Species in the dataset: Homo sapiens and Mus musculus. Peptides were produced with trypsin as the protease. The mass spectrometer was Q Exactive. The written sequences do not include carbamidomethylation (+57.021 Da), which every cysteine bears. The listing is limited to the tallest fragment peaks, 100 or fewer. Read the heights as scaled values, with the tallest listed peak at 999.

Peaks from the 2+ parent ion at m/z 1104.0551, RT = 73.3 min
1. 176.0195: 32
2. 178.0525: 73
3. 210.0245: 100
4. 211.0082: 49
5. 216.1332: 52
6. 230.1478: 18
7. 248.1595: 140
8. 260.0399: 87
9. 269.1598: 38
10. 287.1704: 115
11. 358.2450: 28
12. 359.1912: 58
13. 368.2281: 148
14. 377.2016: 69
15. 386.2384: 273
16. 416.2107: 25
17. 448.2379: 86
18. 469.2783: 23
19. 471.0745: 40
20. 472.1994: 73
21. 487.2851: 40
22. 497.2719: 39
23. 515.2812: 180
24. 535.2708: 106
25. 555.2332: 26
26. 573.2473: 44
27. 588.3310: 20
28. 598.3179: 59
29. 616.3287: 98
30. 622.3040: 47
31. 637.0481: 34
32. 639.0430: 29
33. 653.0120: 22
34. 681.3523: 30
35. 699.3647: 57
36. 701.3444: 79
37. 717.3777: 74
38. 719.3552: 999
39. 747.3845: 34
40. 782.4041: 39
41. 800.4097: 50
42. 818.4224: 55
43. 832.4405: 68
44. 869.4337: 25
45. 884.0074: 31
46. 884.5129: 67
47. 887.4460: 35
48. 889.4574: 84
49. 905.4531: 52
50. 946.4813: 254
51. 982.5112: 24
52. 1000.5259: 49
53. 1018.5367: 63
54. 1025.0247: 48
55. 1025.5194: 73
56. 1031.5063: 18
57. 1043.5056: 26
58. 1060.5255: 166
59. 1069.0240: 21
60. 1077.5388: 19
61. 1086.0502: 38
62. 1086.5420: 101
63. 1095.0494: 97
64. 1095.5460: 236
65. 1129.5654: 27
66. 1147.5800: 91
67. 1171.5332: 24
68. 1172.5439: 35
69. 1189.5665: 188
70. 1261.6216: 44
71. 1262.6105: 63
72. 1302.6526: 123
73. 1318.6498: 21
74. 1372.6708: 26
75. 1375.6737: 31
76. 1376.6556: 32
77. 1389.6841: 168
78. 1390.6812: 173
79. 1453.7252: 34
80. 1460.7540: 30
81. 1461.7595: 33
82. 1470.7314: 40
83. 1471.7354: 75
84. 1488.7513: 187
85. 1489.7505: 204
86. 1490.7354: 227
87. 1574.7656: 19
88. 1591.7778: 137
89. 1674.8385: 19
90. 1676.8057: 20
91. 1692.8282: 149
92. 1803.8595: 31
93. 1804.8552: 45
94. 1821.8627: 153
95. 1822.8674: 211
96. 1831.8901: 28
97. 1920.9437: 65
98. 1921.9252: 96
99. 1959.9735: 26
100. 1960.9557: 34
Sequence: ASKVETTTSLENGGLPSSAETK
Probability correct: 99%
Runners-up: none
Modified residues: none; Elemental formula: C91H155N25O38; Matched intensity: 83%; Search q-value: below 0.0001; Organism: Mus musculus
Assigned peaks: int. SK (216.1332); y2-H2O+ (230.1478); y2+ (248.1595); b3-H2O+ (269.1598); b3+ (287.1704); a4+ (358.2450); y3-H2O+ (359.1912); b4-H2O+ (368.2281); y3+ (377.2016); b4+ (386.2384); y4+ (448.2379); int. PSSAE (472.1994); a5+ (487.2851); b5-H2O+ (497.2719); b5+ (515.2812); y5+ (535.2708); int. PSSAET (573.2473); a6+ (588.3310); b6-H2O+ (598.3179); b6+ (616.3287); y6+ (622.3040); b7-H2O+ (699.3647); y7-H2O+ (701.3444); b7+ (717.3777); y7+ (719.3552); b8-H2O+ (800.4097); b8+ (818.4224); y8+ (832.4405); b9-H2O+ (887.4460); y9+ (889.4574); b9+ (905.4531); y10+ (946.4813); b10-H2O+ (1000.5259); b10+ (1018.5367); y20++ (1025.0247); y20++ iso1 (1025.5194); y11-NH3+ (1043.5056); y11+ (1060.5255); precursor-H2O++ (1095.0494); precursor-NH3++ (1095.5460); b11-H2O+ (1129.5654); b11+ (1147.5800); y12-NH3+ (1172.5439); y12+ (1189.5665); b12+ (1261.6216); y13+ (1302.6526); b13+ (1318.6498); b14+ (1375.6737); y14+ (1389.6841); y14+ iso1 (1390.6812); a15+ (1460.7540); a15+ iso1 (1461.7595); b15-H2O+ (1470.7314); b15-NH3+ (1471.7354); b15+ (1488.7513); b15+ iso1 (1489.7505); y15+ (1490.7354); y16-NH3+ (1574.7656); y16+ (1591.7778); y17+ (1692.8282); y18-H2O+ (1803.8595); y18-NH3+ (1804.8552); y18+ (1821.8627); y18+ iso1 (1822.8674); y19+ (1920.9437)